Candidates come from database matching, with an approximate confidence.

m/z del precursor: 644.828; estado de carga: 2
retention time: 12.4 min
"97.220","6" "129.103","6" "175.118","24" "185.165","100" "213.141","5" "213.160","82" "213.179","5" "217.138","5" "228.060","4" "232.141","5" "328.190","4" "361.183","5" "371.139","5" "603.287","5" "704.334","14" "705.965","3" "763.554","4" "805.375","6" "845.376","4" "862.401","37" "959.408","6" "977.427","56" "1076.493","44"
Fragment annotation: 175.118 y1 +R, 232.141 y2 +G, 361.183 y3 +E, 603.287 y5 +NQ, 704.334 y6 +T, 805.375 y7 +T, 862.401 y8 +G, 977.427 y9 +D, 1076.493 y10 +V, 213.160 b2 +VL, 845.376 y8-17, 959.408 y9-18, 185.165 a2
ID: VLVDGTTNQEGR
Confidence: 98%
Also possible: none
Formula: C52H89N17O21; Cleavages seen: 9 of 11; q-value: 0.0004; Protein's organism: Myxococcus xanthus; Residues whose order the peaks leave open: V1-L2, N8-Q9

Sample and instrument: Sample source (organism): Myxococcus xanthus DK 1622. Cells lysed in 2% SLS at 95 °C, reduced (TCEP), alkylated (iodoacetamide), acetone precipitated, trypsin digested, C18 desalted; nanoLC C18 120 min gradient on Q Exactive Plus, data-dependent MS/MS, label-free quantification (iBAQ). The sample: strain: DK1622 derivative. Proteins were digested with trypsin.